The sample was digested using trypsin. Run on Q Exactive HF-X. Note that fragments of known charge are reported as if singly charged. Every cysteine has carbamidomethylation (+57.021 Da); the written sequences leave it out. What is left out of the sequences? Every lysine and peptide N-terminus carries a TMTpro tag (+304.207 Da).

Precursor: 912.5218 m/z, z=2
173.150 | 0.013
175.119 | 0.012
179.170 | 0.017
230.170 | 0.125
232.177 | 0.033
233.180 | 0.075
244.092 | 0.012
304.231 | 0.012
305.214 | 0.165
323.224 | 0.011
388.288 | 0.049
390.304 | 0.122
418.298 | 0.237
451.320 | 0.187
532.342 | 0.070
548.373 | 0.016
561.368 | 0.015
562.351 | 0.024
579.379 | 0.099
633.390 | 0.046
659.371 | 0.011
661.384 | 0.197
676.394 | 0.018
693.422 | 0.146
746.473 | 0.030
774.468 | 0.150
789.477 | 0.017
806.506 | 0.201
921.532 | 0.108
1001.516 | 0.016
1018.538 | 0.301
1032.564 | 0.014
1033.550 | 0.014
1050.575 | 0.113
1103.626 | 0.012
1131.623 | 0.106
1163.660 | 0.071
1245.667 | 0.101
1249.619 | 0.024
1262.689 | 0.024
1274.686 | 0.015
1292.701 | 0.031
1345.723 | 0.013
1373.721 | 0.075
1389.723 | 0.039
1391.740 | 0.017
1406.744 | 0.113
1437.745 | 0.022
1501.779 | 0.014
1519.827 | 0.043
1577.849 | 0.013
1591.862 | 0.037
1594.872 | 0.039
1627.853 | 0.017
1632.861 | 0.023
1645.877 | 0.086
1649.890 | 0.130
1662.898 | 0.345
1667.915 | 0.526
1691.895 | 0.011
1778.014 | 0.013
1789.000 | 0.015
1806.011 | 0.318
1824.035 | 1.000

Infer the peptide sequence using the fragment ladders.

The precursor is at m/z 912.5218, its charge is 2+, and its neutral mass is 1823.029 Da.

y ions read from the C-terminal end; the starting point is water plus a proton (19.018):
y1 451.320: +432.302 = K(+304.21)
y2 579.379: +128.059 = Q
y3 693.422: +114.043 = N
y4 806.506: +113.084 = L/I
y5 921.532: +115.026 = D
y6 1050.575: +129.043 = E
y7 1163.660: +113.085 = L/I
y8 1292.701: +129.041 = E
y9 1406.744: +114.043 = N
End of the y ladder to MH+: 417.29 = L/I with the terminal +304.21

In the b series, reading runs from the N-terminus and begins at a proton (1.007):
b1 418.298: +417.291 = L/I with the terminal +304.21
b2 532.342: +114.044 = N
b3 661.384: +129.042 = E
b4 774.468: +113.084 = L/I
b6 1018.538: +244.070 = tentatively D + E, or M(+15.99) + P, order unknown
b7 1131.623: +113.085 = L/I
b8 1245.667: +114.044 = N
b9 1373.721: +128.054 = Q
Delta mass, final b ion to full peptide (MH+ minus water): 432.30 = K(+304.21)

Record: peptide INEIEDLNQK, matched; mass 1823.029 Da, calculated. These steps cannot tell L from I.

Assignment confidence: near certain
What each peak is: {"parent": 1824.035, "b6": 1018.538, "b1": 418.298, "y4": 806.506, "b3": 661.384, "y1": 451.320, "whole tag": 305.214, "b4": 774.468, "y3": 693.422, "a1": 390.304, "y9": 1406.744, "y6": 1050.575, "y5": 921.532, "b7": 1131.623, "b8": 1245.667, "y2": 579.379, "b9": 1373.721, "y7": 1163.660, "b2": 532.342, "a3": 633.390, "y9-17": 1389.723, "y8": 1292.701, "a4": 746.473, "y2-17": 562.351, "y3-17": 676.394, "y4-17": 789.477, "b6-17": 1001.516, "y2-18": 561.368, "y8-18": 1274.686, "y6-17": 1033.550, "y6-18": 1032.564, "a9": 1345.723, "a7": 1103.626, "int NE": 244.092}